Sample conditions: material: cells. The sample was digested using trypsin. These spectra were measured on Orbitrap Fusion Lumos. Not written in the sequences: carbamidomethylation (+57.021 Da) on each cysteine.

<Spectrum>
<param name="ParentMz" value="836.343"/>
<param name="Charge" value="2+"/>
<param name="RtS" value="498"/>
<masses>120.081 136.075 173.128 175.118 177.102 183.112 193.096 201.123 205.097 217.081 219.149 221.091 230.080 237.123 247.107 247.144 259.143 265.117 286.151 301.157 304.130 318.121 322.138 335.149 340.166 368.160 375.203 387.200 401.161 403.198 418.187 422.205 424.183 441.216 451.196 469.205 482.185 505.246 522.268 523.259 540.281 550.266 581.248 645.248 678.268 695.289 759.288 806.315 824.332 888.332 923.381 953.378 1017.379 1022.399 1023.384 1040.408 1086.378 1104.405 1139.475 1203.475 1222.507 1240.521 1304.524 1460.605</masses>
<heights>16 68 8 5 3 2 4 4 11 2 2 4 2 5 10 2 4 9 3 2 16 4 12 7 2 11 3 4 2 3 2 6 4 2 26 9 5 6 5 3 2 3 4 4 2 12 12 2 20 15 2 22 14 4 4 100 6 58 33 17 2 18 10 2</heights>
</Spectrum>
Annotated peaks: y(1) (175.118); y(2) (335.149); y(3) (482.185); y(4) (645.248); y(5) (759.288); y(6) (888.332); y(7) (1017.379); y(8) (1104.405); y(9) (1203.475); y(10) (1304.524); b(2) (205.097); b(3) (368.160); b(4) (469.205); y(2)-NH3 (318.121); y(3)-CH4SO (418.187); y(4)-CH4SO (581.248); y(5)-CH4SO (695.289); y(6)-CH4SO (824.332); y(7)-CH4SO (953.378); y(8)-CH4SO (1040.408); y(9)-CH4SO (1139.475); y(10)-CH4SO (1240.521); y(12)-CH4SO (1460.605); b(4)-H2O (451.196); b(5)-H2O (550.266); a(2) (177.102); a(3) (340.166); a(4) (441.216); internal-TV-CO (173.128); internal-TV-H2O (183.112); internal-GY-CO (193.096); internal-TV (201.123); internal-SE (217.081); internal-GY (221.091); internal-YT-CO (237.123); internal-YT-H2O (247.107); internal-YT (265.117); internal-GYT-H2O (304.130); internal-GYT (322.138); immonium F (120.081); immonium Y (136.075)
Possible peptides:
1. FGYTVSEENYM[Oxidation]CR (confidence 0.99)
Mods: oxidation on M11; Molecular formula: C71H102N18O25S2; Monoisotopic mass: 1670.6705 Da; Explained intensity: 89%; Backbone bonds with an ion: 11 of 12; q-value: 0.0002; Measured neutral mass: 1670.671 Da